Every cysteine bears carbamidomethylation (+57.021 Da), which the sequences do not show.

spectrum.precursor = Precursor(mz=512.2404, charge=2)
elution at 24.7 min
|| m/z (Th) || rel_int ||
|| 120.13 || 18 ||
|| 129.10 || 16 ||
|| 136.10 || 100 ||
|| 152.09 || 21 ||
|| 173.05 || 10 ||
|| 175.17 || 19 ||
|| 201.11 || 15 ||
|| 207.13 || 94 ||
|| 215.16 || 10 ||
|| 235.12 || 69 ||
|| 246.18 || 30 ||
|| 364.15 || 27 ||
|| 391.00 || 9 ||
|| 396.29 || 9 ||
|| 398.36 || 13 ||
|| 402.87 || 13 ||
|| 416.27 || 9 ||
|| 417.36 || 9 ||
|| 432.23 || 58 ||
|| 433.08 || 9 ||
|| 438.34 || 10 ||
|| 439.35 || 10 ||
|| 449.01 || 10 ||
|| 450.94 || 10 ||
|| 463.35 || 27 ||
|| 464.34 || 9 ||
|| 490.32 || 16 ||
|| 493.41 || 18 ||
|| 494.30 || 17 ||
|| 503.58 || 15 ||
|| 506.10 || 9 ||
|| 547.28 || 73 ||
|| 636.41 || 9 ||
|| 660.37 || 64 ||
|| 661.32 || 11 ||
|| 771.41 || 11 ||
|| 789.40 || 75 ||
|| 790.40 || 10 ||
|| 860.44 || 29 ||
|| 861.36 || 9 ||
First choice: YAELDGEAR
Match probability: 99%
Alternative assignments: nothing close
Modified residues: none
Molecular formula: C43H66N12O17
Precursor error: -0.6 ppm
Matched intensity: 59%
Cleavages seen: 7 of 8
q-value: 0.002
Protein match: Pyridoxine 5'-phosphate synthase (pdxJ, A0A7Y7QYE7)
Location: 160-168
Measured neutral mass: 1022.466 Da
Peak labels: 207.13 -> a2+ | 789.40 -> y7+ | 547.28 -> y5+ | 235.12 -> b2+ | 660.37 -> y6+ | 432.23 -> y4+ | 246.18 -> y2+ | 860.44 -> y8+ | 364.15 -> b3+ | 175.17 -> y1+ | 661.32 -> y6+ iso1 | 771.41 -> y7-H2O+ | 790.40 -> y7+ iso1 | 433.08 -> y4+ iso1 | 861.36 -> y8+ iso1

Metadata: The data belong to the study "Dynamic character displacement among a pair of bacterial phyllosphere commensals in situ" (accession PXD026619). The study covers Rhizobium sp. Leaf68 and Sphingomonas sp. Leaf257. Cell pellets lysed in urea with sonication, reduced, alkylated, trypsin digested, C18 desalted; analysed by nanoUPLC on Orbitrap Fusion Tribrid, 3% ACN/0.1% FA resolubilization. The digestion used trypsin. Run on Orbitrap Fusion, fragmented with HCD. Fragment m/z values are accurate only to about 0.5.